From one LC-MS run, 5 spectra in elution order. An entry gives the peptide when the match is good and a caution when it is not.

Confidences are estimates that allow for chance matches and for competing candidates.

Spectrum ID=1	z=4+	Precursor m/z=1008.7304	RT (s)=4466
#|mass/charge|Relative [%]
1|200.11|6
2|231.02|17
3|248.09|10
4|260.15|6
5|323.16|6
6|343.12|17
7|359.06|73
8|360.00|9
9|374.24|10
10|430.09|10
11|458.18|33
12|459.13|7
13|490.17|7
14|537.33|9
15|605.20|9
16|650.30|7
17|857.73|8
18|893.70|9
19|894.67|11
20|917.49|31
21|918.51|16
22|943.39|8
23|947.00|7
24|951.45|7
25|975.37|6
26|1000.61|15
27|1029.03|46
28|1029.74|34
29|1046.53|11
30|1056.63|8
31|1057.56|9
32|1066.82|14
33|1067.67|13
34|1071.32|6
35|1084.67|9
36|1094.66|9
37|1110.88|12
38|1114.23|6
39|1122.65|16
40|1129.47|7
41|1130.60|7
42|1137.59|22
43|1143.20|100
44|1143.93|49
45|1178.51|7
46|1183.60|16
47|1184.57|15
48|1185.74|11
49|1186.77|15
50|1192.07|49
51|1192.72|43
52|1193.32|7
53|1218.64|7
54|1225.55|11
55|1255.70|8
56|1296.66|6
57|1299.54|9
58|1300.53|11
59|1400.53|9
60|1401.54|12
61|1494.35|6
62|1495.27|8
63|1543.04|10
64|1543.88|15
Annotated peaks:
y29+++ 1143.20
b3+ 359.06
y26+++ 1029.03
y30+++ 1192.72
b4+ 458.18
y8+ 917.49
b2+ 231.02
y10+ 1183.60
y8+ iso1 918.51
y28+++ 1110.88
y9+ 1046.53
y31+++ 1225.55
y26++ 1543.04
y3+ 374.24
b3+ iso1 360.00
y4+ 537.33
y18++ 1057.56
b5+ 605.20
b4+ iso1 459.13
y20++ 1178.51
y5+ 650.30
y25++ 1494.35
y11+ 1296.66
y2+ 260.15
Candidate: DDQVFPMN[Deamidated]PPKYDKIEDMAMMTHLHEPAVLYNLK, probability 20%; or DDQVFPMNPPKYDKIEDMAMMTHLHEPAVLYNLK isolated at M+1, probability 15%

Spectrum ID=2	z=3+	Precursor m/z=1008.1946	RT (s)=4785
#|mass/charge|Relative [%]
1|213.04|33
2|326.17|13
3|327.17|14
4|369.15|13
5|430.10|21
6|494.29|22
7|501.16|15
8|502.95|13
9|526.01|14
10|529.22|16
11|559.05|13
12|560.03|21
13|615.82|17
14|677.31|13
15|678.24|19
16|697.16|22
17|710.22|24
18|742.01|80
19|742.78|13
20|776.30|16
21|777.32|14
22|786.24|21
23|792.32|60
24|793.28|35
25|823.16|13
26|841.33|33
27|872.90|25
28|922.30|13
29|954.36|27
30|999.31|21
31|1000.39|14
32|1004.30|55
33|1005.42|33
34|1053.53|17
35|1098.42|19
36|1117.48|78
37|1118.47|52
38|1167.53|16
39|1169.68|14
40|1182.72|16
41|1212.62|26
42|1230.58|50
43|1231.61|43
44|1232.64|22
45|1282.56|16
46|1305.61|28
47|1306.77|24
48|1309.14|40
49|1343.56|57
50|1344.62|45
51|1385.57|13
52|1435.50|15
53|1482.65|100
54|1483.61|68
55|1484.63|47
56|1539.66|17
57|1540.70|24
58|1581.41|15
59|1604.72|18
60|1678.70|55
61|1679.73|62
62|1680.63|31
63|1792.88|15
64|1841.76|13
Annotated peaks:
y15++ 742.01
b11+ 1117.48
y17+ 1679.73
b8+ 792.32
b13+ 1343.56
b10+ 1004.30
b11+ iso1 1118.47
b12+ 1230.58
b13+ iso1 1344.62
b12+ iso1 1231.61
b8+ iso1 793.28
y9+ 841.33
b10+ iso1 1005.42
y17+ iso1 1680.63
y10+ 954.36
b12-H2O+ 1212.62
y8-NH3+ 710.22
b7+ 678.24
y11+ 1053.53
b15+ 1539.66
b12++ 615.82
y18+ 1792.88
b10++ 502.95
b11++ 559.05
Candidate: HIADLAGNPDLILPVPAFN[Deamidated]VINGGSHAGNK, probability 20%; or HIADLAGNPDLILPVPAFNVINGGSHAGNK isolated at M+1, probability 20%; or HIADLAGN[Deamidated]PDLILPVPAFNVINGGSHAGNK, probability 10%

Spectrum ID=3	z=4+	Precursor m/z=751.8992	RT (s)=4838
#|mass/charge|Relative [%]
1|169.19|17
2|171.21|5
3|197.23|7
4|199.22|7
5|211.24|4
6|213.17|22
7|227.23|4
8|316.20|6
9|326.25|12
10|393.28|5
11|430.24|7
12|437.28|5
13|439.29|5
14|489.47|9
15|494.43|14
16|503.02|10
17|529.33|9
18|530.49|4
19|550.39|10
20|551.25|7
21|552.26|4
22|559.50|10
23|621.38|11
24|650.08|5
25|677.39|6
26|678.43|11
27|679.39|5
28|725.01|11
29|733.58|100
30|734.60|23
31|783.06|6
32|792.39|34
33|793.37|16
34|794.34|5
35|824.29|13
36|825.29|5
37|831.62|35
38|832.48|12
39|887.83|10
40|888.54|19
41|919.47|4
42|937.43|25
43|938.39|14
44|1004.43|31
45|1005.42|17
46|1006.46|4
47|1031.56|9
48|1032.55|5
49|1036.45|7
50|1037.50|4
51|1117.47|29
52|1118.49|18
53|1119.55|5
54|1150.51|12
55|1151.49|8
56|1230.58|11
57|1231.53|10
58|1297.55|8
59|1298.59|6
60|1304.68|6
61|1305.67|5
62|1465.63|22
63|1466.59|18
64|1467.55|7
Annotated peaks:
y15++ 733.58
y17++ 831.62
b8+ 792.39
b10+ 1004.43
b11+ 1117.47
y10+ 937.43
y15+ 1465.63
y15+ iso1 1466.59
b11+ iso1 1118.49
b10+ iso1 1005.42
b8+ iso1 793.37
y10+ iso1 938.39
y9+ 824.29
y12+ 1150.51
b6+ 621.38
b12+ 1230.58
b7+ 678.43
b10++ 503.02
b5+ or b11-H2O++ 550.39
b11++ 559.50
y18++ 887.83
b12+ iso1 1231.53
y15+++ 489.47
y13+ 1297.55
y12+ iso1 1151.49
y11+ 1036.45
y13+ iso1 1298.59
y16++ 783.06
y9+ iso1 825.29
b4+ 437.28
b7+ iso1 679.39
y11+ iso1 1037.50
Candidate: HIADLAGNPDLILPVPAFNVINGGSHAGN[Ammonia-loss]K, probability 50%; or HIADLAGNPDLILPVPAFNVIN[Ammonia-loss]GGSHAGNK, probability 25%

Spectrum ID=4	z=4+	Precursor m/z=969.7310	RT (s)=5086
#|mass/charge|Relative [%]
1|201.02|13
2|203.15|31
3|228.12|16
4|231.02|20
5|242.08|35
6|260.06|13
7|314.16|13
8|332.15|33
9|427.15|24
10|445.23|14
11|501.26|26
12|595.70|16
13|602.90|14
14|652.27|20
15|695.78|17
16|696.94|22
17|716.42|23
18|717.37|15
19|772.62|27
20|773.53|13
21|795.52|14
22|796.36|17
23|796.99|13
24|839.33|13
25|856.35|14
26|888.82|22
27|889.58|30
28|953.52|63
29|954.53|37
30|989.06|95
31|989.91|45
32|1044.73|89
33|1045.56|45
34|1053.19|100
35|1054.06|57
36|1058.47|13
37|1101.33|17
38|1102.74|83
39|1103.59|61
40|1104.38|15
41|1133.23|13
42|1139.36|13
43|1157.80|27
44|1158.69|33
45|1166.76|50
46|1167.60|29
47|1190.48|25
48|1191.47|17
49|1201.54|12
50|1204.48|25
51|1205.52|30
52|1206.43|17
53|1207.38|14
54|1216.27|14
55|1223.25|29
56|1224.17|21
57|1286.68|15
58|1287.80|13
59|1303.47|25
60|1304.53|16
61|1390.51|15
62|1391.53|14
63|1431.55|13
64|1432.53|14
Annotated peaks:
y19++ 1053.19
y18++ 989.06
y20++ 1102.74
y17++ 953.52
y21++ 1166.76
y2-H2O+ 242.08
b3+ 332.15
a2+ 203.15
y22++ 1223.25
y4+ 501.26
y10+ 1204.48
b10+ 1190.48
b11+ 1303.47
b4-H2O+ 427.15
b12++ 716.42
y16++ 888.82
b11++ 652.27
b2+ 231.02
y12++ 695.78
b10+ iso1 1191.47
b11+ iso1 1304.53
b10++ 595.70
y12+ 1390.51
y10++ 602.90
y12+ iso1 1391.53
b12+ iso1 1432.53
b4+ 445.23
b12+ 1431.55
b9-NH3+ or y28+++ 1058.47
b3-H2O+ 314.16
y2+ 260.06
Candidate: MVTLMQEKNDLQLQVQAEADSLADAEERCDQLIK, probability 99%
Monoisotopic mass: 3874.8751 Da; Backbone bonds with an ion: 16 of 33

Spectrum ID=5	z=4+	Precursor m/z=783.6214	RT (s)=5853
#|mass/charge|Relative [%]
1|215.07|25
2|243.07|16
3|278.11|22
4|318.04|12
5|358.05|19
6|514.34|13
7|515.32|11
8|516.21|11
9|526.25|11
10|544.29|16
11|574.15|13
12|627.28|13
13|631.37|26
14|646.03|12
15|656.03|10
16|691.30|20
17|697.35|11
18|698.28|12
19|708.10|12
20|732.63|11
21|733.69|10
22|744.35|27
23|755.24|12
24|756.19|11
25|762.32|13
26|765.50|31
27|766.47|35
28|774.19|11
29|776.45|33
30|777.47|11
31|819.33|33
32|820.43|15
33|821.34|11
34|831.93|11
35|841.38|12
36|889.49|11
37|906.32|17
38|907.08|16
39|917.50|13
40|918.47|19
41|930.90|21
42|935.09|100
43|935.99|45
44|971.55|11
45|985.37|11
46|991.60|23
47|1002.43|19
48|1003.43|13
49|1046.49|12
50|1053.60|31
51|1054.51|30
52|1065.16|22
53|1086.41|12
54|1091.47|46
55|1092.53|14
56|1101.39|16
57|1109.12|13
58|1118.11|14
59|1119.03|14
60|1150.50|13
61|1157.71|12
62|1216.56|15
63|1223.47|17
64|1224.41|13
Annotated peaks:
y17++ 935.09
b7+ 819.33
y14++ 776.45
y18++ 991.60
y2+ 278.11
y19++ 1065.16
b6+ 691.30
y10+ 1223.47
y16++ 906.32
b5+ 544.29
b7+ iso1 820.43
y10+ iso1 1224.41
b10+ 1150.50
y15++ 841.38
y6+ 755.24
y9+ 1086.41
b9-H2O+ 985.37
b17-H2O++ 889.49
y12++ 697.35
Candidate: CPETLFQPSFIGMESAGIHETTYNSIMK, probability 99%
Monoisotopic mass: 3130.4450 Da; Backbone bonds with an ion: 14 of 27

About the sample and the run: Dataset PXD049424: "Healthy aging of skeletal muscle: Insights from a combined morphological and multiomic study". Sample: Homo sapiens. Sample details: material: skeletal muscle biopsy; clinical group: healthy (no neuromuscular disorder); extract: whole tissue protein lysate, tryptic digest. Protease used: trypsin. Acquisition: HCD on Orbitrap Fusion Lumos. Fragment tolerance: 0.5 m/z.